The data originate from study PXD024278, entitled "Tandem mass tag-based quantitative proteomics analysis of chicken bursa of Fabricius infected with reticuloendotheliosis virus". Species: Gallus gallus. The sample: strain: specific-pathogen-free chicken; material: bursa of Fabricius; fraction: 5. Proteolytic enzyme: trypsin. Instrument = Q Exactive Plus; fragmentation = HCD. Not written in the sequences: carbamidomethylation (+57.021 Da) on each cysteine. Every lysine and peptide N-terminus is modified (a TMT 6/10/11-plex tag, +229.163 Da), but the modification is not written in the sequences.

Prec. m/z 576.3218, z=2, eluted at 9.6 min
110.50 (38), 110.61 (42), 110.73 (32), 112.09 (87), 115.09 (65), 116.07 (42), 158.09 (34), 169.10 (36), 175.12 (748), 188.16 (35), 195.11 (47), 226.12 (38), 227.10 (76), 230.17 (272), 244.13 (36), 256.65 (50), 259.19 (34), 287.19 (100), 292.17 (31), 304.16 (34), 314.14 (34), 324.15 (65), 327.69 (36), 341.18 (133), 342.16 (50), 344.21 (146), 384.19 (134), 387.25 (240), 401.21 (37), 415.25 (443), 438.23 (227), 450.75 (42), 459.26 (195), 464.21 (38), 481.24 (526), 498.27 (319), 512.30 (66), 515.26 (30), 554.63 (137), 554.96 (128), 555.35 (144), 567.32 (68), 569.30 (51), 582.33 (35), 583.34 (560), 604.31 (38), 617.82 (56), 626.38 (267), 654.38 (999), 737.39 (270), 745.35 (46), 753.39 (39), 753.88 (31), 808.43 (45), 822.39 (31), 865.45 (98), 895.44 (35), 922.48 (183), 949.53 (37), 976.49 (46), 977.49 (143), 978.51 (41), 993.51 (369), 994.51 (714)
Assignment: GGAPAAPPER
Posterior probability: 99%
Elemental formula: C47[13C]4H83N14[15N]O15 | Calculated monoisotopic mass: 1150.6298 Da | Error: -0.6 ppm | Matched intensity: 63% | Bond coverage: 9 of 9 | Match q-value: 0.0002 | Protein: Far upstream element-binding protein 2 (KHSRP, Q8UVD9) | Location: 151-160 | Taxon: Gallus gallus | Precursor neutral mass: 1150.629 Da | Residues whose order the peaks leave open: none
Interpreted peaks:
  175.12 y1
  304.16 y2
  401.21 y3
  498.27 y4
  569.30 y5
  737.39 y7
  808.43 y8
  865.45 y9
  287.19 b1
  344.21 b2
  415.25 b3
  512.30 b4
  583.34 b5
  654.38 b6
  158.09 y1-NH3
  384.19 y3-NH3
  481.24 y4-NH3
  259.19 a1
  387.25 a3
  626.38 a6
  567.32 p-H2O^2
  169.10 AP internal
  195.11 PP internal
  226.12 GAP internal
  227.10 PE internal
  324.15 PPE internal
  112.09 imm. R-NH3
  230.17 intact tag